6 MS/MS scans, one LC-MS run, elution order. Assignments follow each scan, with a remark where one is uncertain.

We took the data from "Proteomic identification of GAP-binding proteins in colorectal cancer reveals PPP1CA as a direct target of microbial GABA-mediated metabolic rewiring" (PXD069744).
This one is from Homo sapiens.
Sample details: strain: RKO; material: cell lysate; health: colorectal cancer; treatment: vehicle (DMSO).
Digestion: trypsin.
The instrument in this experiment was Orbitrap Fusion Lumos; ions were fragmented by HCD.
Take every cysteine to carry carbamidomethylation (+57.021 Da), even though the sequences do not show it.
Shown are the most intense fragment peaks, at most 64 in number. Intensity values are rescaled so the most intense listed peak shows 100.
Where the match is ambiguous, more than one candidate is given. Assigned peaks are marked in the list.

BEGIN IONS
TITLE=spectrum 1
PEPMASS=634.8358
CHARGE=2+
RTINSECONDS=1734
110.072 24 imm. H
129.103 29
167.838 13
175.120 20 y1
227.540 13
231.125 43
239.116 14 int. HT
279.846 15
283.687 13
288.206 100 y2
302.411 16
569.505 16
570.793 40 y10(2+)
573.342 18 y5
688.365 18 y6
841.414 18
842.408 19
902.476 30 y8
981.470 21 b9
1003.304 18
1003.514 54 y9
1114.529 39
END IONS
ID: KHTVDDGLDIR
Posterior probability: 99%
Calculated mass: 1267.6521 Da
Intensity explained: 58%
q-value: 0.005
Measured neutral mass: 1267.657 Da
Order not shown by the fragments: V4-D5, G7-D9

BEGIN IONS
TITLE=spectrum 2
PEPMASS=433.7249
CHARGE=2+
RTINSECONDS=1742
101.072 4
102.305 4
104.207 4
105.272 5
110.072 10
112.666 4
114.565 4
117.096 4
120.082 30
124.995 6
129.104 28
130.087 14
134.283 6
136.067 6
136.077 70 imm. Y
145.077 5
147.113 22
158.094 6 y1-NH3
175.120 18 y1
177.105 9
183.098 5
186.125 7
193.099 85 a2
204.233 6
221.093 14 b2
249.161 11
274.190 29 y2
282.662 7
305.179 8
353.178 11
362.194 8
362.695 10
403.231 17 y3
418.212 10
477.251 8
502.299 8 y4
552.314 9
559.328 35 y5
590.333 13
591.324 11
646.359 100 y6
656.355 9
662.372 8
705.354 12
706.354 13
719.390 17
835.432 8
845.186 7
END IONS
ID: GYSGVEVR
Posterior probability: 99%
Calculated mass: 865.4294 Da
Intensity explained: 51%
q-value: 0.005
Measured neutral mass: 865.435 Da
Order not shown by the fragments: G1-Y2

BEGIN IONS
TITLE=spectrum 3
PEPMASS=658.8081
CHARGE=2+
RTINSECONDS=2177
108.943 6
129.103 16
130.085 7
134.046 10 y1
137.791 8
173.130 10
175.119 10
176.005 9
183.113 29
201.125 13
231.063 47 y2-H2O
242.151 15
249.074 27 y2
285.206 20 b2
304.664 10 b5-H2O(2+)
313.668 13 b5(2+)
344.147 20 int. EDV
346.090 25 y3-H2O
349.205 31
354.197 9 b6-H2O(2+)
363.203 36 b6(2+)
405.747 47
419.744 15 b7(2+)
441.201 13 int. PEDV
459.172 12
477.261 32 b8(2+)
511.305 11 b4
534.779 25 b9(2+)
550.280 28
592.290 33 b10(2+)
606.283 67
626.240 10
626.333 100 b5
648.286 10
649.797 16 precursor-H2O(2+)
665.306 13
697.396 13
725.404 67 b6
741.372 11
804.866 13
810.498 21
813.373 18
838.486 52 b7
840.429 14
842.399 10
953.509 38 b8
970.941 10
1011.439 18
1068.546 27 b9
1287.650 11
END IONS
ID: RKPEDVLDDDD
Posterior probability: 99%
Calculated mass: 1315.5892 Da
Intensity explained: 58%
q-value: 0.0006
Measured neutral mass: 1315.602 Da
Order not shown by the fragments: R1-K2, P3-E4

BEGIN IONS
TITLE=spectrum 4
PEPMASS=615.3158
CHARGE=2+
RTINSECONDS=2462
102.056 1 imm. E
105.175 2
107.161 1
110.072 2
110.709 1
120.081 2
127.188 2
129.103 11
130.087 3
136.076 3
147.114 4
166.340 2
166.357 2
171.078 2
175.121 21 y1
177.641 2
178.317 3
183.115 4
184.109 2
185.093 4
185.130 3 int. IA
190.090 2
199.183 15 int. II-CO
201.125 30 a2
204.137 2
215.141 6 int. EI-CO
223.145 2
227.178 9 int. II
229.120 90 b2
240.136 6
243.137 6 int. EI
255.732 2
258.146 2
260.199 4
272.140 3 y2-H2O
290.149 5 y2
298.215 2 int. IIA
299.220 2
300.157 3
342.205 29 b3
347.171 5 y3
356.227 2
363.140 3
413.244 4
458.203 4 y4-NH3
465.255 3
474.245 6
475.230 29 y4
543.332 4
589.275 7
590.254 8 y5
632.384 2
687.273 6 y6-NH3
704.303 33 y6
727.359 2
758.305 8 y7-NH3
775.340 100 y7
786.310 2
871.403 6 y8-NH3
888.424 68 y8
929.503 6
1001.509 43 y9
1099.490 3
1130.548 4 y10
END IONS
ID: VEIIANDQGN[+0.9840]R
Posterior probability: 50%
Alternatives: VEILANDQGN[+0.9840]R (50%)
The I/L forms fit the peaks equally well.
Measured neutral mass: 1228.617 Da

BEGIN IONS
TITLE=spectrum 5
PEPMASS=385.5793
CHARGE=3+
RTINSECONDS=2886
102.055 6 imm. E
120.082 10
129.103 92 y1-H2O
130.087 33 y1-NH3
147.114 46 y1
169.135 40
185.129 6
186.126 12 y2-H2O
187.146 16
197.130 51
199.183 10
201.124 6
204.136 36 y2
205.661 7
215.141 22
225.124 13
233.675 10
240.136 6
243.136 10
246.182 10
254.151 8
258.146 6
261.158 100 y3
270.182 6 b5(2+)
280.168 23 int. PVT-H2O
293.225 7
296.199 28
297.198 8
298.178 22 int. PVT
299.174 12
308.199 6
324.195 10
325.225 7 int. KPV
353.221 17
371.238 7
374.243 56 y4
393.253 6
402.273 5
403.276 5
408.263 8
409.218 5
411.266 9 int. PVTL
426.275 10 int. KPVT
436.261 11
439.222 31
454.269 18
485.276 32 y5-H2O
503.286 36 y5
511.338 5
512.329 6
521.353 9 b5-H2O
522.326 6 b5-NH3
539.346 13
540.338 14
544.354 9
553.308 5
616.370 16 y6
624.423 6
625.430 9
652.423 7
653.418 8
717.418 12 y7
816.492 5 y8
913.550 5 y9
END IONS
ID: IKPVTLELGGK
Posterior probability: 99%
Calculated mass: 1153.7071 Da
Intensity explained: 54%
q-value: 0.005
Measured neutral mass: 1153.716 Da
Order not shown by the fragments: I1-K2

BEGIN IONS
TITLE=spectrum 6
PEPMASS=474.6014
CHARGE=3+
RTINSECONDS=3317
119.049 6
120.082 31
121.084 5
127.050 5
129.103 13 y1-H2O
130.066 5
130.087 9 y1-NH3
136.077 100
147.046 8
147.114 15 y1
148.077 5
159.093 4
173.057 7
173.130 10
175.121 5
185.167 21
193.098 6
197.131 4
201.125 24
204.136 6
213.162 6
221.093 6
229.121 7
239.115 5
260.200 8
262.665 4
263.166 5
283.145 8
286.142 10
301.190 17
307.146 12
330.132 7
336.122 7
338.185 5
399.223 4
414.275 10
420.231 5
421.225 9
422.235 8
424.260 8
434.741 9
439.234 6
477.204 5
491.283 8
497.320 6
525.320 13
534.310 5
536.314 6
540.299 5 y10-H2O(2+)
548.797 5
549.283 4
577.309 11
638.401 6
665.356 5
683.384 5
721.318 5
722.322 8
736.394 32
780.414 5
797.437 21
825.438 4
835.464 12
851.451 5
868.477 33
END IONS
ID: LPNLTHLNLSGN[+0.9840]K
Posterior probability: 15%
Alternatives: LPN[+0.9840]LTHLNLSGNK (15%); TRSKDIFDQLAK (15%); LPNLTHLN[+0.9840]LSGNK (10%); another sequence or form (45%)
Measured neutral mass: 1420.782 Da